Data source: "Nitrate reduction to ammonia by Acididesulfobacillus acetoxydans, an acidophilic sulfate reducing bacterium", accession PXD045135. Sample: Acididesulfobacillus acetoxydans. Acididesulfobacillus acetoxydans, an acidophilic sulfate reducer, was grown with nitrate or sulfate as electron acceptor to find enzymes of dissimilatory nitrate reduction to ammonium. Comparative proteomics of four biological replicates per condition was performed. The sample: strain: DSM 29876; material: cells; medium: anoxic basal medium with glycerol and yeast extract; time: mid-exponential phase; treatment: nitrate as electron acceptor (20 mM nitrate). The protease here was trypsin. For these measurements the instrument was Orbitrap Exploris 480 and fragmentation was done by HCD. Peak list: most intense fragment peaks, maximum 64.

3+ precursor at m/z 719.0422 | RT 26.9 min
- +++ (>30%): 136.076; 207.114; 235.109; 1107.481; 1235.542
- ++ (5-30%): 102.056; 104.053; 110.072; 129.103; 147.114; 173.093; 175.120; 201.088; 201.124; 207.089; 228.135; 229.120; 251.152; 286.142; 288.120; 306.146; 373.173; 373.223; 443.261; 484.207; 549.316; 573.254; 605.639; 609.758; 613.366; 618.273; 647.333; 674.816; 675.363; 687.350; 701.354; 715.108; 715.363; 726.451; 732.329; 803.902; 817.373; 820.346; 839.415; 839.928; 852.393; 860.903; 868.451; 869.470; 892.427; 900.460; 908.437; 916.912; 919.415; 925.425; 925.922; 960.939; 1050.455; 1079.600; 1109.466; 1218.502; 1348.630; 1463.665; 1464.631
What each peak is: 104.053 immonium M; 110.072 immonium H; 129.103 y1-H2O; 136.076 immonium Y; 147.114 y1; 201.124 y2-NH3; 228.135 b3; 443.261 y5; 549.316 b6; 613.366 y7; 726.451 y8; 803.902 y15^2+; 839.415 y16^2+; 892.427 b9
Sequence: GGLLHAPDMYMDKIAVGPAAK
Reliability: fairly high, 90%
Other contenders: none close
PTMs: none
Molecular formula: C96H155N25O27S2
Share of listed intensity explained: 20%
Cleavages seen: 8 of 20
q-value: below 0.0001
Protein: Fructose-1,6-bisphosphatase (DEACI_0376, A0A8S0W6D3)
Protein's organism: Acididesulfobacillus acetoxydans